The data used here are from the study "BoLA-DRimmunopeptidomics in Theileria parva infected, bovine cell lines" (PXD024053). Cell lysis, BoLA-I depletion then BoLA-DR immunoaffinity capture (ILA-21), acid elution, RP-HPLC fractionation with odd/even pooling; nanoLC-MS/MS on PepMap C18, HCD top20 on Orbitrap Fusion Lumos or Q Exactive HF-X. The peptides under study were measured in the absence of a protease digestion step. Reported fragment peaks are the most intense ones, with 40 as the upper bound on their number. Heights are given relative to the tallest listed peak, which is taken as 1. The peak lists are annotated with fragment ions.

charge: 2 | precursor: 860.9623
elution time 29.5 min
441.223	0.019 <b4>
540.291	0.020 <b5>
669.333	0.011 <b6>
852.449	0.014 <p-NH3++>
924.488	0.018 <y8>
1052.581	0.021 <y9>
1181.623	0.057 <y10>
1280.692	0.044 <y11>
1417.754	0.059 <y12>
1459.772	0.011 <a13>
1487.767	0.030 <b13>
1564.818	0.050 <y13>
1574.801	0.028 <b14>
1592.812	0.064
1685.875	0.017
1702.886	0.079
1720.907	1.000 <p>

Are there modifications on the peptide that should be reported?
None.

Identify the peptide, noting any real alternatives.
GVFHVEKNGRYSISK, near certain

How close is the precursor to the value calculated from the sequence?
We calculate m/z 860.9601, so the error is +2.6 ppm.

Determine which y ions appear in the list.
y8, y9, y10, y11, y12 and y13.